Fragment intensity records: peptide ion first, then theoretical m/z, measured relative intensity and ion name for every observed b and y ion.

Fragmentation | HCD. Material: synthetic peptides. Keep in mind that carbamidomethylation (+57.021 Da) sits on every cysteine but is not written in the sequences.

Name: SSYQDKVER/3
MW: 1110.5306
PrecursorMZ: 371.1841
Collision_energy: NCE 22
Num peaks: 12
175.071 14 b2+
175.119 4 y1+
266.166 2 y4++
304.162 4 y2+
323.680 3 y5++
387.709 10 y6++
403.230 6 y3+
469.241 100 y7++
512.757 65 y8++
531.325 4 y4+
646.352 12 y5+
774.410 5 y6+

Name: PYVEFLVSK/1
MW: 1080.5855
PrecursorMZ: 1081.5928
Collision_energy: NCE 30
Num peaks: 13
234.145 10 y2+
261.123 69 b2+
333.213 14 y3+
360.192 56 b3+
446.297 25 y4+
489.234 80 b4+
593.366 32 y5+
636.303 100 b5+
722.408 15 y6+
749.387 86 b6+
821.477 8 y7+
848.455 21 b7+
935.487 7 b8+

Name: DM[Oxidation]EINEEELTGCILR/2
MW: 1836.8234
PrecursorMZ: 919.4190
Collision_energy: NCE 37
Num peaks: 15
175.119 46 y1+
263.070 100 b2+
288.203 15 y2+
392.112 91 b3+
401.287 8 y3+
505.196 11 b4+
561.318 8 y4+
618.339 31 y5+
719.387 49 y6+
832.471 36 y7+
961.514 42 y8+
1090.556 38 y9+
1219.599 29 y10+
1333.642 68 y11+
1446.726 22 y12+

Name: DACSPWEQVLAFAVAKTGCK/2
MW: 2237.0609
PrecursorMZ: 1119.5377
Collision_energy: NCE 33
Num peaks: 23
147.113 15 y1+
187.071 34 b2+
307.143 15 y2+
347.102 51 b3+
364.165 37 y3+
434.134 20 b4+
465.213 86 y4+
531.187 20 b5+
593.308 60 y5+
664.345 100 y6+
717.266 9 b6+
763.413 55 y7+
834.450 74 y8+
846.309 23 b7+
902.974 28 y16++
974.367 15 b8+
981.519 69 y9+
1052.556 85 y10+
1073.436 20 b9+
1165.640 84 y11+
1264.708 32 y12+
1392.767 22 y13+
1521.809 6 y14+